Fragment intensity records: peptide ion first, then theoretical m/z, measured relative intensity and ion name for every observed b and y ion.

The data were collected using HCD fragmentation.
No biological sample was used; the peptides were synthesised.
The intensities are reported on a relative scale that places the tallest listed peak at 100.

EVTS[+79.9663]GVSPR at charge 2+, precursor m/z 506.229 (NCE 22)
175.1190 1 y1
229.1183 36 b2
272.1717 20 y2
330.1660 8 b3
341.6496 12 y6^2+
392.1735 57 y7^2+
441.7077 2 y8^2+
682.2920 62 y6
783.3397 100 y7

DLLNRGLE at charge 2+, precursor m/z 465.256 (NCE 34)
148.0604 27 y1
229.1183 33 b2
261.1445 3 y2
342.2024 2 b3
351.2007 5 y6^2+
474.2671 18 y4
588.3100 60 y5
612.3464 3 b5
669.3679 10 b6
701.3940 100 y6
782.4519 7 b7

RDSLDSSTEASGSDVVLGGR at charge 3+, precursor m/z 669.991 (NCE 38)
175.1190 28 y1
232.1404 5 y2
272.1353 26 b2
289.1619 53 y3
294.1428 6 b5^2+
337.6588 5 b6^2+
359.1674 8 b3
402.2459 70 y4
472.2514 24 b4
501.3144 77 y5
587.2784 100 b5
600.3828 77 y6
674.3104 42 b6
715.4097 32 y7
761.3424 35 b7
802.4418 29 y8
859.4632 77 y9
862.3901 33 b8
946.4952 87 y10
991.4327 60 b9
1017.5323 36 y11
1062.4698 23 b10
1146.5750 13 y12
1408.5823 8 b14

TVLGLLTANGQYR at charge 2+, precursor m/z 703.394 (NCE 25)
175.1190 18 y1
201.1234 87 b2
314.2074 15 b3
338.1823 7 y2
371.2289 25 b4
461.7407 4 y8^2+
484.3130 19 b5
523.2623 17 y4
597.3970 10 b6
603.3355 34 y11^2+
637.3052 32 y5
698.4447 6 b7
708.3423 41 y6
809.3900 100 y7
922.4741 85 y8
1035.5582 14 y9
1092.5796 43 y10
1205.6637 27 y11

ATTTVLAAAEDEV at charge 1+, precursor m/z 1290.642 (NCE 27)
375.1874 16 b4
474.2558 57 b5
491.1984 6 y4
562.2355 8 y5
587.3399 61 b6
633.2726 14 y6
658.3770 88 b7
704.3098 29 y7
729.4141 100 b8
800.4512 44 b9
817.3938 30 y8
929.4938 18 b10
1044.5208 14 b11
1173.5634 10 b12

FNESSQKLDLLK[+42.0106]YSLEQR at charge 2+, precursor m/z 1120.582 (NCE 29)
175.1190 30 y1
262.1186 24 b2
303.1775 43 y2
391.1612 23 b3
432.2201 28 y3
478.1932 10 b4
545.3042 10 y4
565.2253 7 b5
632.3362 71 y5
693.2839 8 b6
795.3995 100 y6
821.3788 8 b7
838.4725 6 y13^2+
925.5045 30 y15^2+
934.4629 34 b8
965.5051 73 y7
990.0258 11 y16^2+
1049.4899 32 b9
1078.5891 60 y8
1162.5739 25 b10
1191.6732 61 y9
1275.6580 7 b11
1306.7002 83 y10
1419.7842 92 y11
1547.8792 35 y12

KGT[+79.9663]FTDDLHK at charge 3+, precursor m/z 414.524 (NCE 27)
147.1128 27 y1
186.1237 59 b2
199.1315 30 y3^2+
256.6450 36 y4^2+
284.1717 43 y2
308.1306 5 b5^2+
314.1585 20 y5^2+
364.6823 11 y6^2+
367.1377 7 b3
397.2558 32 y3
438.2165 5 y7^2+
512.2827 59 y4
514.2061 5 b4
557.2343 4 y9^2+
615.2538 7 b5
627.3097 100 y5
728.3574 23 y6
730.2808 10 b6
845.3077 11 b7
875.4258 3 y7